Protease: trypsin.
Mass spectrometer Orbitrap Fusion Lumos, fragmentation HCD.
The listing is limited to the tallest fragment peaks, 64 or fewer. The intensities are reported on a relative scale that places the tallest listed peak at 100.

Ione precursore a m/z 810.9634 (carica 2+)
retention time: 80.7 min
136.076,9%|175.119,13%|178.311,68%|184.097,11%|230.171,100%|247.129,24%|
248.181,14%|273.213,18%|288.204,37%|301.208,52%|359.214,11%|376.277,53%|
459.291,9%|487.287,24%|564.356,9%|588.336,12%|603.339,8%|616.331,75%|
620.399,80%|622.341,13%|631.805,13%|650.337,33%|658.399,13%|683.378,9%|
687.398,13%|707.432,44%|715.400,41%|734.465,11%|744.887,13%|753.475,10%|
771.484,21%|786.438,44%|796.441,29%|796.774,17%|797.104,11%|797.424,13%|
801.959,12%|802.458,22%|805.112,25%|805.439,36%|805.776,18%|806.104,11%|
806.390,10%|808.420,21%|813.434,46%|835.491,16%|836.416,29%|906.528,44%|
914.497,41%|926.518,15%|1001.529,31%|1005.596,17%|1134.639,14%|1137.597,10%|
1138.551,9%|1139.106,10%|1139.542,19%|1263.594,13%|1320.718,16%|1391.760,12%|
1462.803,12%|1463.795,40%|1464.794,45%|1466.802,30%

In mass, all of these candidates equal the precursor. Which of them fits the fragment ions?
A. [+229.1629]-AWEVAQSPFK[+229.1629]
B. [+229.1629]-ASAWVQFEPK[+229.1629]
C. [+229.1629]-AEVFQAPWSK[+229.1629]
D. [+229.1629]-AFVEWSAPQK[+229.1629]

Candidate A: [+229.1629]-AWEVAQSPFK[+229.1629]. b and y ions that find a matching peak: 15 for A, 3 for B, 3 for C and 3 for D.

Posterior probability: 99%
Ion assignments: 230.171 -> whole tag, 620.399 -> y(3), 616.331 -> b(3), 376.277 -> y(1), 301.208 -> b(1), 786.438 -> b(5), 707.432 -> y(4), 906.528 -> y(6), 715.400 -> b(4), 914.497 -> b(6), 1001.529 -> b(7), 487.287 -> b(2), 802.458 -> precursor-NH3++, 273.213 -> a(1), 1005.596 -> y(7), 835.491 -> y(5), 1320.718 -> y(9), 1134.639 -> y(8), 801.959 -> precursor-H2O++, 588.336 -> a(3), 459.291 -> a(2)